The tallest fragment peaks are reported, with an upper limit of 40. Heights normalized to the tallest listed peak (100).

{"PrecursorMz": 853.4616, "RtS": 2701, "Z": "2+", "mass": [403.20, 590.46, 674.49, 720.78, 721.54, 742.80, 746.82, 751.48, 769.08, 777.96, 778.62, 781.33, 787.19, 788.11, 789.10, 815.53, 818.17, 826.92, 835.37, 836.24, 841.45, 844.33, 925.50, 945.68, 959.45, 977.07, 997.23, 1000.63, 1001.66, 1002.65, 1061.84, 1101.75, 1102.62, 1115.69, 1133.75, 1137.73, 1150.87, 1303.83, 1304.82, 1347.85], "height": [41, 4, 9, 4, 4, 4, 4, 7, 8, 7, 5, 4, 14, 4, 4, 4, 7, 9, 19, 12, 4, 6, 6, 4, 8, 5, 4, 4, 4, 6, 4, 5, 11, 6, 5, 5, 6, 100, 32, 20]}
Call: STGLPLVLHGGTGIPTAD
ID confidence: 0.99
Intensity explained: 58% | Bond coverage: 8 of 17 | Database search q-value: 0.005 | Protein match: Probable fructose-bisphosphate aldolase (fbaA, P13243) | Residues: 201-218 | Species: Bacillus subtilis | Neutral mass: 1704.909 Da | Cleavage: one end was not made by the enzyme
Explained peaks:
403.20: y4+
674.49: y7+
751.48: b16++
787.19: b17++
925.50: y10+
1115.69: b12-H2O+
1133.75: b12+
1137.73: y12+
1303.83: b14+
1304.82: b14+ isotope
1347.85: y14+

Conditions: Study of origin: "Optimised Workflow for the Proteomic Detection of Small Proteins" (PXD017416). Species of origin: Bacillus subtilis subsp. subtilis str. 168. Sample conditions: strain: 168 trp+; material: cells (intracellular proteins); extract: Lys-C digest; method: LTQ Orbitrap Elite, CID. The technique used to fragment the peptides was CID. Fragments were measured at unit resolution, so match them within 0.5 m/z.